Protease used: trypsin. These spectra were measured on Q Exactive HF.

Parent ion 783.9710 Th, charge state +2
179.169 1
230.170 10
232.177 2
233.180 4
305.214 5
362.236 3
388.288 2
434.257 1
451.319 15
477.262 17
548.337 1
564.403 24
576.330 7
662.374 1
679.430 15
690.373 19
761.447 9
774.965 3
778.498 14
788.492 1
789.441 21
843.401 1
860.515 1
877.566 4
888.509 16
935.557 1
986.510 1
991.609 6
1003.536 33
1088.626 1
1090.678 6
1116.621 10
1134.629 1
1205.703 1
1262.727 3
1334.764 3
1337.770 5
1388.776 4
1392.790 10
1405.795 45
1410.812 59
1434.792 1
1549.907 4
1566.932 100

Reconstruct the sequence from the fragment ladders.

The precursor m/z of 783.9710 at charge 2+ translates to a neutral mass of 1565.927 Da.

Stepping through the y ions from the C-terminus, beginning from water plus a proton (19.018):
y1 451.319: +432.301 = K(+304.21)
y2 564.403: +113.084 = L/I
y3 679.430: +115.027 = D
y4 778.498: +99.068 = V
y5 877.566: +99.068 = V
y6 991.609: +114.043 = N
y7 1090.678: +99.069 = V
y8 1205.703: +115.025 = D
Beyond the last y ion, up to the whole peptide (MH+): 361.23 = G with the terminal +304.21

Take a proton (1.007) as the start and read the b series from the N-terminus:
b1 362.236: +361.229 = G with the terminal +304.21
b2 477.262: +115.026 = D
b3 576.330: +99.068 = V
b4 690.373: +114.043 = N
b5 789.441: +99.068 = V
b6 888.509: +99.068 = V
b7 1003.536: +115.027 = D
b8 1116.621: +113.085 = L/I
Between the last b ion and the whole peptide (MH+ - H2O): 432.30 = K(+304.21)

With a calculated mass of 1565.927 Da, [+304.2071]-GDVNVVDLK[+304.2071] is the matched peptide. The mass differences alone cannot distinguish L from I.

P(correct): 99%
Annotation: tag ion = 305.214; b1+ = 362.236; y1+ = 451.319; b2+ = 477.262; a3+ = 548.337; y2+ = 564.403; b3+ = 576.330; a4+ = 662.374; y3+ = 679.430; b4+ = 690.373; a5+ = 761.447; p-H2O++ = 774.965; y4+ = 778.498; b5+ = 789.441; a6+ = 860.515; y5+ = 877.566; b6+ = 888.509; b7-NH3+ = 986.510; y6+ = 991.609; b7+ = 1003.536; a8+ = 1088.626; y7+ = 1090.678; b8+ = 1116.621; y8+ = 1205.703; p+ = 1566.932